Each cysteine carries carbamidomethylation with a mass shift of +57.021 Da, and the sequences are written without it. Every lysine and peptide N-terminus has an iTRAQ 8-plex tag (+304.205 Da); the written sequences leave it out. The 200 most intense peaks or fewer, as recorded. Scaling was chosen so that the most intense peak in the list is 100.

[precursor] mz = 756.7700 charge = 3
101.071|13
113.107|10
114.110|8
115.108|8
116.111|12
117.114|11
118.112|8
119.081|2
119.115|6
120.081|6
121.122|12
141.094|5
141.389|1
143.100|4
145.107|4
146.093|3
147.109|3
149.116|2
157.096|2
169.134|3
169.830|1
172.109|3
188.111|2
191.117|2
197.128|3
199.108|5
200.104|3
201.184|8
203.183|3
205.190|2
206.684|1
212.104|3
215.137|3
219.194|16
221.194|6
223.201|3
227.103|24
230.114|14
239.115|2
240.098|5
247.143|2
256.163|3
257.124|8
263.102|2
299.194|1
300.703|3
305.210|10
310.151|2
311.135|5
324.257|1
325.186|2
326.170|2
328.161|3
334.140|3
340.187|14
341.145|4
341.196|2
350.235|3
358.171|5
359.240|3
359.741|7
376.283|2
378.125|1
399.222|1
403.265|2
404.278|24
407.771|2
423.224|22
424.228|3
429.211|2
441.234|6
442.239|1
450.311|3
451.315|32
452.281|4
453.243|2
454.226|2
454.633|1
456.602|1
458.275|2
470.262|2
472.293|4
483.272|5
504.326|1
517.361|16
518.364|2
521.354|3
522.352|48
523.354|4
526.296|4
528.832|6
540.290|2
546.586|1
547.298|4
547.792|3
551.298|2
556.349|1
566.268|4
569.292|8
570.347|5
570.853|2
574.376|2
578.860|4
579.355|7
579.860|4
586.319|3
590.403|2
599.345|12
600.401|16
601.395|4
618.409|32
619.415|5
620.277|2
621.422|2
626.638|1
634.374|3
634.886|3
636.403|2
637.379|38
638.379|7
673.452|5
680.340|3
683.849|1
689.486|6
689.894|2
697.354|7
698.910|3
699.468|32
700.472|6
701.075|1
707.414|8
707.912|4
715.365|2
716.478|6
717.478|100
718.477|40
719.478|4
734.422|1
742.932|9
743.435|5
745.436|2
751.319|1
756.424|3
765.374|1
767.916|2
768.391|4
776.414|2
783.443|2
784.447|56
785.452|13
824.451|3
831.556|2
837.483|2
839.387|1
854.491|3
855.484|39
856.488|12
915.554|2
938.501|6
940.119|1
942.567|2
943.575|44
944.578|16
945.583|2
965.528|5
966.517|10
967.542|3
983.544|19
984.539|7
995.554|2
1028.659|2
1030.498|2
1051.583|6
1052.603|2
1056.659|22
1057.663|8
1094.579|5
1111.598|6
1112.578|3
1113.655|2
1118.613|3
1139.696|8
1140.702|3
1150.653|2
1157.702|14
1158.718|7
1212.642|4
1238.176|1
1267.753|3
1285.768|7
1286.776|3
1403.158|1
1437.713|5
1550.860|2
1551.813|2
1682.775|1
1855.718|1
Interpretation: VLTVPELTQQAFDAK (prob. 99%)
Theoretical neutral mass: 2267.2987 Da; Intensity explained: 71%; Precursor neutral mass: 2267.288 Da; Residues whose order the peaks leave open: P5-E6
Fragment assignments:
mz,ion
101.071,immonium Q
113.107,tag reporter
114.110,tag reporter
115.108,tag reporter
116.111,tag reporter
117.114,tag reporter
118.112,tag reporter
119.115,tag reporter
121.122,tag reporter
169.134,int(VP-CO)
172.109,int(QA-CO)
197.128,int(VP)
199.108,int(PE-CO)
200.104,int(QA)
212.104,int(TQ-H2O)
215.137,int(LT)
227.103,int(PE)
230.114,int(TQ)
257.124,int(QQ)
263.102,int(FD)
305.210,whole tag
326.170,int(VPE)
328.161,int(QQA)
334.140,int(AFD)
340.187,int(PEL)
358.171,int(TQQ)
376.283,a1
404.278,b1
441.234,int(PELT)
442.239,int(PELT) M+1
451.315,y1
483.272,y6-H2O 2+
517.361,b2
518.364,b2 M+1
522.352,y2
523.354,y2 M+1
547.298,y7-H2O 2+
547.792,y7-NH3 2+
569.292,int(PELTQ)
600.401,b3-H2O
618.409,b3
619.415,b3 M+1
637.379,y3
638.379,y3 M+1
689.486,a4
699.468,b4-H2O
700.472,b4-H2O M+1
717.478,b4
718.477,b4 M+1
719.478,b4 M+2
776.414,y11 2+
784.447,y4
785.452,y4 M+1
855.484,y5
856.488,y5 M+1
943.575,b6
944.578,b6 M+1
945.583,b6 M+2
965.528,y6-H2O
966.517,y6-NH3
983.544,y6
984.539,y6 M+1
1028.659,a7
1056.659,b7
1057.663,b7 M+1
1094.579,y7-NH3
1111.598,y7
1139.696,b8-H2O
1140.702,b8-H2O M+1
1157.702,b8
1212.642,y8
1267.753,b9-H2O
1285.768,b9
1286.776,b9 M+1
1551.813,y11

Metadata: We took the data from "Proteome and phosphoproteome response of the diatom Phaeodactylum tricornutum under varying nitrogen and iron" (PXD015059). The material is from Phaeodactylum tricornutum. Sample details: material: cells. Protease for the digest: trypsin. Acquired on LTQ Orbitrap Velos.